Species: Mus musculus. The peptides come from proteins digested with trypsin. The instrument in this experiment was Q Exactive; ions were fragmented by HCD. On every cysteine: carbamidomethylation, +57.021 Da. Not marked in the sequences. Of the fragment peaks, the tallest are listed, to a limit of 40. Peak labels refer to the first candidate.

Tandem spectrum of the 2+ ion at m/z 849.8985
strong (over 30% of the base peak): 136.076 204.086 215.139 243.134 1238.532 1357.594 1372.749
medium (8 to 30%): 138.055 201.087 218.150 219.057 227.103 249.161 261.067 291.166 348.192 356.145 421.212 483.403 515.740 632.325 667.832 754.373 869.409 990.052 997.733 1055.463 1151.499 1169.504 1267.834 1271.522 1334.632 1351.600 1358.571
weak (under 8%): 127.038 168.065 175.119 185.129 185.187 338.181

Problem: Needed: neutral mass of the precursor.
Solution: M = (m/z − 1.00728) × 2 = 1697.782 Da.

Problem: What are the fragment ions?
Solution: imm. Y 136.076, b2 243.134, y11 1357.594, a2 215.139, y9 1169.504, y5 754.373, y8 1055.463, y9-18 1151.499, y6 869.409, y2 338.181, y1 175.119

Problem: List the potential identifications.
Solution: LEVSTNGEDWMVYR (near certain)

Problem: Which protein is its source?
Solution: Neuropilin-2 (Nrp2, O35375), residues 363 to 376.

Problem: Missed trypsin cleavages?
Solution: Count: 0.

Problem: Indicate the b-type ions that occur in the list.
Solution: b2.

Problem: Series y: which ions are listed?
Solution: y1, y2, y5, y6, y8, y9 and y11.